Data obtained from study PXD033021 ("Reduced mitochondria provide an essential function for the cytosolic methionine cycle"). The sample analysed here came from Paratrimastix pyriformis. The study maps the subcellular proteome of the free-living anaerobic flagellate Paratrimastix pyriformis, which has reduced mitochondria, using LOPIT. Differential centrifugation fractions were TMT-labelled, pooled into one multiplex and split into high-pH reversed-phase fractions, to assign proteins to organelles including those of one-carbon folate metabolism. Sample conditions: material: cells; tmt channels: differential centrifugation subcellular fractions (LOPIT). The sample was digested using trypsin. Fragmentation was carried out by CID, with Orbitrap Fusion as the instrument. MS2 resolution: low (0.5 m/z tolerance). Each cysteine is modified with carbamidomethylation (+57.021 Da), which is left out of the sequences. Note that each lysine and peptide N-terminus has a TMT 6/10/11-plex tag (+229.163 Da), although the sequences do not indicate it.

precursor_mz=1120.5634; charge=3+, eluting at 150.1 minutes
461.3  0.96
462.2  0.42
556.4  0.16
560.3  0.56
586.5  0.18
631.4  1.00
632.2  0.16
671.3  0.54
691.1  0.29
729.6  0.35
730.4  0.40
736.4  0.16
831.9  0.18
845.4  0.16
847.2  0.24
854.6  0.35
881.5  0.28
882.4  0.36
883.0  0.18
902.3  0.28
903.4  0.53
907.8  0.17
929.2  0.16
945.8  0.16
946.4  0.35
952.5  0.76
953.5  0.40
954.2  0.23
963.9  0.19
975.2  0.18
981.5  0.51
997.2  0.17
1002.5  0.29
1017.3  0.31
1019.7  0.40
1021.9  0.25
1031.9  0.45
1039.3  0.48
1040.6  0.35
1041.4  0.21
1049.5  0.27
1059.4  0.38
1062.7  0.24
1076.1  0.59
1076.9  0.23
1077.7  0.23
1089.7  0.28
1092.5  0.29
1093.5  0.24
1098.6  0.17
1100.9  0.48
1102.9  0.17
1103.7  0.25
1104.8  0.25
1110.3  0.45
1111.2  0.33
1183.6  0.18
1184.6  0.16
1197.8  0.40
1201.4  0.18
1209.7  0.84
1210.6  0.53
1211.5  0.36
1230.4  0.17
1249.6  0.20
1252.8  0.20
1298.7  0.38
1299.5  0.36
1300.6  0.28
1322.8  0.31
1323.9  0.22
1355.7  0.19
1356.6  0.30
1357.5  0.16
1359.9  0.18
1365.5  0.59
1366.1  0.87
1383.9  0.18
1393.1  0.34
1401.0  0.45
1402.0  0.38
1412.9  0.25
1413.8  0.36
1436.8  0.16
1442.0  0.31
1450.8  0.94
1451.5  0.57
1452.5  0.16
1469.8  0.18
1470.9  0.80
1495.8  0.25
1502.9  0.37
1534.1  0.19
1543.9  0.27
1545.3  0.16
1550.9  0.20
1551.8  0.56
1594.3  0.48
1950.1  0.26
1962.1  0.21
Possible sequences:
1. GPATDPLASASTGGGPSGVDLLCFGDVAVGQTR (confident)
Elemental formula: C140[13C]4H232N39[15N]O50S; Theoretical neutral mass: 3358.6666 Da; Intensity explained: 38%; Cleavages seen: 18 of 32; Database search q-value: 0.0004; Protein: Hydrocephalus-inducing protein (PAPYR_1595, A0ABQ8UX09); Taxon: Paratrimastix pyriformis; Observed mass: 3358.668 Da; Order not fixed by the main ion series: G1-T4, P6-L7, S9-S11, P16-V19, D20-L21, G30-R33
Fragment annotation:
- y4, 461.3
- b4, 556.4
- y5, 560.3
- y6, 631.4
- y6 M+1, 632.2
- b5, 671.3
- y7, 730.4
- y8, 845.4
- b18-18^2+, 847.2
- b7, 881.5
- y9, 902.3
- y18^2+, 946.4
- b8, 952.5
- b8 M+1, 953.5
- b20-18^2+, 954.2
- b21^2+, 1019.7
- y21^2+, 1031.9
- y10, 1049.5
- b22^2+, 1076.1
- b11, 1197.8
- y11, 1209.7
- y11 M+1, 1210.6
- b12, 1298.7
- b12 M+1, 1299.5
- y12, 1322.8
- y12 M+1, 1323.9
- b13, 1355.7
- b27^2+, 1365.5
- b28^2+, 1401.0
- b15, 1469.8
- y14, 1550.9